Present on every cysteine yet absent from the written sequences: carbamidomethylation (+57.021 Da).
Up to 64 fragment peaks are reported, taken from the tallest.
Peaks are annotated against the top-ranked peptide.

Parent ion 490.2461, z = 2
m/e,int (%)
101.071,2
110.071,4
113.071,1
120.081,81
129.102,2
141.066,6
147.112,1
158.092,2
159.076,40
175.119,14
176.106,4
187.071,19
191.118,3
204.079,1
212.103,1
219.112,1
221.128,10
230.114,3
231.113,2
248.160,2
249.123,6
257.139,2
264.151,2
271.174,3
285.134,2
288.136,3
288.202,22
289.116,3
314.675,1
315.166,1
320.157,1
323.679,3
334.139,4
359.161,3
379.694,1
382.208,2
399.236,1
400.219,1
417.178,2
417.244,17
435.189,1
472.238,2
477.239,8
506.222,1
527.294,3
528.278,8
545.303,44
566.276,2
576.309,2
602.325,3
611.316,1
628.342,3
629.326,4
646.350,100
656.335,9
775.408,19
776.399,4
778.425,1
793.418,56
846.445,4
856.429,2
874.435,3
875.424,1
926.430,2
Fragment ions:
175.119: y1
288.202: y2
417.244: y3
545.303: y4
646.350: y5
323.679: y5++
793.418: y6
187.071: b2
334.139: b3
435.189: b4
158.092: y1-NH3
271.174: y2-NH3
399.236: y3-H2O
400.219: y3-NH3
527.294: y4-H2O
528.278: y4-NH3
264.151: y4-H2O++
628.342: y5-H2O
629.326: y5-NH3
314.675: y5-H2O++
315.166: y5-NH3++
775.408: y6-H2O
776.399: y6-NH3
846.445: y7-H2O
417.178: b4-H2O
159.076: a2
191.118: internal AF-CO
212.103: internal TQ-H2O
219.112: internal AF
221.128: internal FT-CO
230.114: internal TQ
231.113: internal FT-H2O
249.123: internal FT
320.157: internal AFT
472.238: internal TQEL
506.222: internal FTQE
101.071: Imm-Q
120.081: Imm-F
ID: DAFTQELR
Confidence: confident
Alternatives: -
Modifications: none; Matched intensity: 88%; Cleavages seen: 6 of 7; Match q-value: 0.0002; Neutral mass: 978.478 Da; Order not shown by the fragments: D1-A2

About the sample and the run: The proteins underwent trypsin digestion. The mass spectrometer was Orbitrap Fusion Lumos.